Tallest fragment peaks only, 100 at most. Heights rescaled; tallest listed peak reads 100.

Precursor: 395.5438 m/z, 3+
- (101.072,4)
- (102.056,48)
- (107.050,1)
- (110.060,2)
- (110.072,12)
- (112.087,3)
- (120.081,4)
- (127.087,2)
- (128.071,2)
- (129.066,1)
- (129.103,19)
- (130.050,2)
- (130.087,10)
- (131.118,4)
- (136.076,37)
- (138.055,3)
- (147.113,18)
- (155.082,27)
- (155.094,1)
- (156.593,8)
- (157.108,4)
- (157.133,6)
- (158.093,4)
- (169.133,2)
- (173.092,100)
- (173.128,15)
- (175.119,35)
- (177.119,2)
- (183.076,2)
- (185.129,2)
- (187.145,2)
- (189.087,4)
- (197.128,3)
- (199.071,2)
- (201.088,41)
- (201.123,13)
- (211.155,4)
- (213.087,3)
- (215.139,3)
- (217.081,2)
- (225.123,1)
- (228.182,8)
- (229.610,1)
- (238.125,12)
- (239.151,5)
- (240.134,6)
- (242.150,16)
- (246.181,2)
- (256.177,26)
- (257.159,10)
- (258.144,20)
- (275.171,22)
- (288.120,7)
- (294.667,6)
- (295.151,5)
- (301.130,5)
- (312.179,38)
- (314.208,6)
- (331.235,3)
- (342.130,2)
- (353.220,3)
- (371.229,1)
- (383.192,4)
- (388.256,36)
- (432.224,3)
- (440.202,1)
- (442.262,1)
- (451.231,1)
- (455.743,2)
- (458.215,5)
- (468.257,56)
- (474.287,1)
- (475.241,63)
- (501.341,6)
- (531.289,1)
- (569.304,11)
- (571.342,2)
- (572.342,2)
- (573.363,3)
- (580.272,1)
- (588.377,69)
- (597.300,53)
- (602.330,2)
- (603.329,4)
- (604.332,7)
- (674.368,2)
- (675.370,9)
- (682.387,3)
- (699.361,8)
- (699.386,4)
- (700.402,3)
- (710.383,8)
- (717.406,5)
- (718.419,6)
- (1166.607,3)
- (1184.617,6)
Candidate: RVPDELYHR [very high]
Mods: none | Calculated mass: 1183.6098 Da | Error: -0.2 ppm | Share of listed intensity explained: 45% | Backbone bonds with an ion: 7 of 8 | Source protein: Uncharacterized protein YdfG (ydfG, P96684) | Position in protein: 102-110 | Protein's organism: Bacillus subtilis | Stretches of unproven order: R1-V2
Interpreted peaks: 102.056 is Imm-E, 110.072 is Imm-H, 112.087 is Imm-R-17, 136.076 is Imm-Y, 156.593 is y2^2, 157.108 is y1-18, 158.093 is y1-17, 175.119 is y1, 177.119 is b3^2, 228.182 is a2, 229.610 is y3-17^2, 238.125 is y3^2, 239.151 is b2-17, 256.177 is b2, 294.667 is y4^2, 295.151 is y2-17, 312.179 is y2, 342.130 is internal-PDE, 451.231 is b4-17, 458.215 is y3-17, 468.257 is b4, 475.241 is y3, 569.304 is a5, 580.272 is b5-17, 597.300 is b5, 682.387 is a6, 699.361 is y5-18, 710.383 is b6, 1184.617 is p

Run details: Organism of origin: Bacillus subtilis subsp. subtilis str. 168. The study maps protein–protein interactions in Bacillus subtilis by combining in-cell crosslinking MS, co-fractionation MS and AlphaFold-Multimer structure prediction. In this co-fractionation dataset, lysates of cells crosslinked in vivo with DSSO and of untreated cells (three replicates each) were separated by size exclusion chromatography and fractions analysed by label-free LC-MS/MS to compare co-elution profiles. Experimental condition: strain: 168. Digestion of the proteins employed trypsin. Instrument used: Q Exactive.